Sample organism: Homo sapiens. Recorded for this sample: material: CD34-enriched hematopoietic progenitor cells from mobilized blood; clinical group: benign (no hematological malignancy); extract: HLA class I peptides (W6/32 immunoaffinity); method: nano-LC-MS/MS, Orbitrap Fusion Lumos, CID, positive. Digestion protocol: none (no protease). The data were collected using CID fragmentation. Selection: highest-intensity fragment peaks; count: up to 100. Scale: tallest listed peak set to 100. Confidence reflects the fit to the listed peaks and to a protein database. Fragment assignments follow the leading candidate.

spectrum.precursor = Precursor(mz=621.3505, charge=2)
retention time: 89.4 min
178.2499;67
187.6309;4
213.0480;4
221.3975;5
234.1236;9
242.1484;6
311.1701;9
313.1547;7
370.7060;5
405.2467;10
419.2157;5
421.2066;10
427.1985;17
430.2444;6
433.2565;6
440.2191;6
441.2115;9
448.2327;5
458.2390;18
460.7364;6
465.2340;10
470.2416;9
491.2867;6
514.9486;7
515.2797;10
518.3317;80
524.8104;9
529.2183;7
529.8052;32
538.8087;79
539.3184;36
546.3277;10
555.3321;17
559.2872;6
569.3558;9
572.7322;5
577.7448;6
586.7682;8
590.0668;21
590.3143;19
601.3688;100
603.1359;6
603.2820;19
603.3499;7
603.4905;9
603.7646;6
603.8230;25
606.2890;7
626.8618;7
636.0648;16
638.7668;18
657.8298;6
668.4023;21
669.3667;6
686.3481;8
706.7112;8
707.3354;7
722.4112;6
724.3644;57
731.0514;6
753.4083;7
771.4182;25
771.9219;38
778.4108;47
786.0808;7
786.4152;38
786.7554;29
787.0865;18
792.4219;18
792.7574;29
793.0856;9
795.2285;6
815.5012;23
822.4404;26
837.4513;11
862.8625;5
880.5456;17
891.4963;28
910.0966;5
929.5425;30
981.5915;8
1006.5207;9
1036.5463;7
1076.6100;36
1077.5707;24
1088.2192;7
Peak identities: 313.1547: y2 +FF; 427.1985: y3 +N; 724.3644: y6 +TPV; 837.4513: y7 +L; 405.2467: b3 +KYL; 518.3317: b4 +L; 815.5012: b7 +TPV; 929.5425: b8 +N; 1076.6100: b9 +F; 538.8087: b9++; 606.2890: y5-NH3; 707.3354: y6-NH3; 601.3688: b5-H2O; 529.8052: b9-H2O++; 311.1701: int PVN; 458.2390: int PVNF; 491.2867: int YLLT
First choice: KYLLTPVNFF
Estimated confidence: 99%
PTMs: none
Molecular formula: C63H92N12O14
Calculated mass: 1240.6856 Da
Error: +0.7 ppm
Intensity explained: 36%
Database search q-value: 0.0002
From protein: 5' exonuclease Apollo (DCLRE1B, Q9H816)
Organism: Homo sapiens
Another precursor seems to contribute: KEYPFILDAF, 2+, precursor 621.82. Ions: 421.2066: b3; 465.2340: y4; 778.4108: b6; 822.4404: y7; 891.4963: b7; 1006.5207: b8